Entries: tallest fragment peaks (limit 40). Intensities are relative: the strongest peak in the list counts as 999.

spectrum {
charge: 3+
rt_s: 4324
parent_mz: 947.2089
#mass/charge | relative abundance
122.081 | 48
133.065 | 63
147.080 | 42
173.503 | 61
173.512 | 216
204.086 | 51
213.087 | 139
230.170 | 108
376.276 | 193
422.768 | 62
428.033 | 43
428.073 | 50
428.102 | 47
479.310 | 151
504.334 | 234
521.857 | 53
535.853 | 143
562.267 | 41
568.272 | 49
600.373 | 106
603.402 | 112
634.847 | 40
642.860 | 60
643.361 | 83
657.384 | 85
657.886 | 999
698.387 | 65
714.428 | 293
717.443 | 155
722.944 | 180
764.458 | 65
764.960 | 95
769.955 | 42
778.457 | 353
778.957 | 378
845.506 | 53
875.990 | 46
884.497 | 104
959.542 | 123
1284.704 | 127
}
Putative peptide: [TMT6plex]-K[TMT6plex]QELIEDLQPDINQNVQK[TMT6plex]
Certainty: 0.99
Lower-ranked matches: n/a
Mods: a TMT 6/10/11-plex tag on the N-terminus, a TMT 6/10/11-plex tag on K1 and a TMT 6/10/11-plex tag on K18; Elemental formula: C116[13C]12H214N29[15N]3O39; Explained intensity: 76%; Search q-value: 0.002; Species: Homo sapiens; Residues whose order the peaks leave open: K1-E3, P10-D11
Matched peaks:
internal-PD	213.087
tag ion	230.170
y1	376.276
b3++	422.768
b4++	479.310
y2	504.334
b5++	535.853
internal-PDINQ	568.272
b6++	600.373
y3	603.402
y9++	642.860
y9++ 13C	643.361
b7++	657.886
b8++	714.428
y4	717.443
b9++	778.457
b9++ 13C	778.957
y5	845.506
b11-NH3++	875.990
b11++	884.497
y6	959.542
y9	1284.704

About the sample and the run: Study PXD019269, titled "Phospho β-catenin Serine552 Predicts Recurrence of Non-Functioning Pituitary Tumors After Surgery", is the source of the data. Species sampled: Homo sapiens. Experimental condition: material: pituitary tumour tissue; clinical group: non-functioning pituitary tumour; extract: TiO2 phosphopeptide enrichment; tmt channels: non-invasive/non-recurrent (126), invasive (127, 129), recurrent (130); fraction: bRPLC fraction 8. The protease used was trypsin. Spectra from LTQ Orbitrap, fragmentation method HCD.